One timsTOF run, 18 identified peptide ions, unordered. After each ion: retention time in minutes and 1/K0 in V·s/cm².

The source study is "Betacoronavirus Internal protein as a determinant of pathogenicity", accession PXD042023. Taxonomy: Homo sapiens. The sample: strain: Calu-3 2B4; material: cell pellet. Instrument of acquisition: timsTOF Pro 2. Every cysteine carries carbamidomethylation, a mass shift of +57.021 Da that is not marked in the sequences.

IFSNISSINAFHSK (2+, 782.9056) RT 34.4 min; 1/K0 = 1.112
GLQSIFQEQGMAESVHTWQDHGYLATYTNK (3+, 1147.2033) RT 44.0 min; 1/K0 = 1.181
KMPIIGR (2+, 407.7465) RT 19.1 min; 1/K0 = 0.758
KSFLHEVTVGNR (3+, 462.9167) RT 19.1 min; 1/K0 = 0.810
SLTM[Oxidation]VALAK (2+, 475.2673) RT 4.7 min; 1/K0 = 0.814
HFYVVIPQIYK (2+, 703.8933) RT 41.2 min; 1/K0 = 1.013
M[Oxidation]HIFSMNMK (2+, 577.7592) RT 23.8 min; 1/K0 = 0.895
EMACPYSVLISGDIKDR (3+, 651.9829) RT 39.8 min; 1/K0 = 0.959
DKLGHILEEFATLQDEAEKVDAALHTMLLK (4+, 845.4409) RT 56.4 min; 1/K0 = 1.046
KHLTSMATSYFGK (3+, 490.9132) RT 21.3 min; 1/K0 = 0.785
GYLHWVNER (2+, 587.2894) RT 25.5 min; 1/K0 = 0.915
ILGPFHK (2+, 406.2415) RT 18.8 min; 1/K0 = 0.780
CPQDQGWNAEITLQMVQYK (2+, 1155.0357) RT 45.4 min; 1/K0 = 1.248
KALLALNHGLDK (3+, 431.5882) RT 21.1 min; 1/K0 = 0.771
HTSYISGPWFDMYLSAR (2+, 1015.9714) RT 46.6 min; 1/K0 = 1.187
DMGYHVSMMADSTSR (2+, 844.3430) RT 29.2 min; 1/K0 = 1.064
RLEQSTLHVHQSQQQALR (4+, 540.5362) RT 14.6 min; 1/K0 = 0.823
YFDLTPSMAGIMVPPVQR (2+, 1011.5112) RT 50.7 min; 1/K0 = 1.175